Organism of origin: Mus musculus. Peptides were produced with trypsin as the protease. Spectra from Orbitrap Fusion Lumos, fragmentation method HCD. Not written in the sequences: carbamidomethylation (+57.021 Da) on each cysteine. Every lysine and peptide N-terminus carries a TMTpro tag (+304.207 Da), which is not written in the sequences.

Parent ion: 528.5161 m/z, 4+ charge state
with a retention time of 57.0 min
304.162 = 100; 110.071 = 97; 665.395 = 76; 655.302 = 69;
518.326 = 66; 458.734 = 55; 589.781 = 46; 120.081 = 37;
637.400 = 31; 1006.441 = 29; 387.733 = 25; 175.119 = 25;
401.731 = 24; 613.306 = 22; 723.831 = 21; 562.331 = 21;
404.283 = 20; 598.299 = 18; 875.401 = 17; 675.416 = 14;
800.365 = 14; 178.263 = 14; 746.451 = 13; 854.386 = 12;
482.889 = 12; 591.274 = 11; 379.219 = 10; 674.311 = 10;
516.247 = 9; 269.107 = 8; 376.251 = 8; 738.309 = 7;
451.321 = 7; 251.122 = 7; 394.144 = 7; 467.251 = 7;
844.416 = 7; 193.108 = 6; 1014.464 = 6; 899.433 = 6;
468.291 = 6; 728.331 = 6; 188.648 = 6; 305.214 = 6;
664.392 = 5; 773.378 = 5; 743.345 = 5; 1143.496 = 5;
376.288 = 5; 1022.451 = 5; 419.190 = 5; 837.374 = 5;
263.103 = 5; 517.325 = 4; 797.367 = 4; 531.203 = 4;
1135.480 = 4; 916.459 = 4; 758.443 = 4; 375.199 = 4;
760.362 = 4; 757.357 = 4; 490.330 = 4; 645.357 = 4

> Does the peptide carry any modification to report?
No, none.

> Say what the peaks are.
[(110.071, "immonium H"), (120.081, "immonium F"), (175.119, "y1"), (263.103, "FD internal"), (269.107, "HM internal"), (304.162, "y2"), (305.214, "cleaved tag"), (376.288, "a1"), (394.144, "MFD internal"), (401.731, "b4²⁺"), (404.283, "b1"), (419.190, "y3"), (458.734, "y8²⁺"), (467.251, "b5²⁺"), (482.889, "y12³⁺"), (490.330, "a2"), (516.247, "y9²⁺"), (518.326, "b2"), (531.203, "HMFD internal"), (589.781, "y10²⁺"), (598.299, "b7²⁺"), (637.400, "a3"), (655.302, "y11²⁺"), (665.395, "b3"), (723.831, "y12²⁺"), (743.345, "y6-NH3"), (797.367, "y13²⁺"), (800.365, "y7-NH3"), (854.386, "y14²⁺"), (899.433, "y8-NH3"), (916.459, "y8"), (1014.464, "y9-NH3")]

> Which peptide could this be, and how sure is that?
1) VNFHMFDVGGQRDER (confidence 99%)